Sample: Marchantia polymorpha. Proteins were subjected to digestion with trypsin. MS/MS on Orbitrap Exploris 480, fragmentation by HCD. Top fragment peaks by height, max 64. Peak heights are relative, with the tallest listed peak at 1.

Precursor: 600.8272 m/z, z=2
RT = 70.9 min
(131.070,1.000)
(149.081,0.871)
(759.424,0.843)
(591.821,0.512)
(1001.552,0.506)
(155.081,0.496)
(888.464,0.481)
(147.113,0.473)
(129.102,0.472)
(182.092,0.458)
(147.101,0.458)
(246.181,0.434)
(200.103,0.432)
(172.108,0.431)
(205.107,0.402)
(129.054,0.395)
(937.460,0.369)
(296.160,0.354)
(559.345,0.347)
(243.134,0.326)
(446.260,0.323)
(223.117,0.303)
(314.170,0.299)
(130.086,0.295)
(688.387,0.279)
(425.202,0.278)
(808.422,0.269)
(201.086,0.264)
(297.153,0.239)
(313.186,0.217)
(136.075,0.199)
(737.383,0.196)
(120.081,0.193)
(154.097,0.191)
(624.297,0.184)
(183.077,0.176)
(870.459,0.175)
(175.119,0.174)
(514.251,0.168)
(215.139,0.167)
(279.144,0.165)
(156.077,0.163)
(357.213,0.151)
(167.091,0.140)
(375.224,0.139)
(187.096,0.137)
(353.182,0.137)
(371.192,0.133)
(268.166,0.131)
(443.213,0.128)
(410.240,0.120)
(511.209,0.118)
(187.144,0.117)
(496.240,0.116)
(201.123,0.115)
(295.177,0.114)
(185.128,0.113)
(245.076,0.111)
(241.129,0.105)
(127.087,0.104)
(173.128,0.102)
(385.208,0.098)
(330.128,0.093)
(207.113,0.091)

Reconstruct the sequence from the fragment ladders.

Precursor: m/z 600.8272; charge: 2+; neutral mass: 1199.640 Da.

Reading from the C-terminal end, the y series starts at water plus a proton (19.018):
y1 147.113: +128.095 = K
y2 246.181: +99.068 = V
y3 375.224: +129.043 = E
y4 446.260: +71.036 = A
y5 559.345: +113.085 = L/I
y6 688.387: +129.042 = E
y7 759.424: +71.037 = A
y8 888.464: +129.040 = E
y9 1001.552: +113.088 = L/I
Delta mass, final y ion to intact peptide (MH+): 199.10 = possibly A + Q (order not shown)

The b ladder begins at 1.007 (a proton) and is read from the N-terminus:
b2 200.103: +199.096 = possibly A + Q (order not shown)
b3 313.186: +113.083 = L/I

Partial sequence: [199.096]LEAELAEVK. Any L could be I.

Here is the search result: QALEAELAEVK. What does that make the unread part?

Gap 199.096 -> QA (199.096)
Its calculated mass is 1199.640 Da, and the precursor gives 1199.640.

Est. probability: 0.99
What each peak is: 129.102 y1-H2O; 130.086 y1-NH3; 147.113 y1; 172.108 a2; 182.092 b2-H2O; 183.077 b2-NH3; 185.128 int. AL; 200.103 b2; 201.086 int. EA; 215.139 int. LE-CO; 243.134 int. LE; 246.181 y2; 295.177 b3-H2O; 296.160 b3-NH3; 313.186 b3; 314.170 int. ALE; 330.128 int. EAE; 357.213 y3-H2O; 375.224 y3; 385.208 int. ALEA; 425.202 b4-NH3; 443.213 int. LEAE; 446.260 y4; 496.240 b5-NH3; 559.345 y5; 591.821 prec-H2O++; 624.297 b6-H2O; 688.387 y6; 737.383 b7-H2O; 759.424 y7; 808.422 b8-H2O; 870.459 y8-H2O; 888.464 y8; 937.460 b9-H2O; 1001.552 y9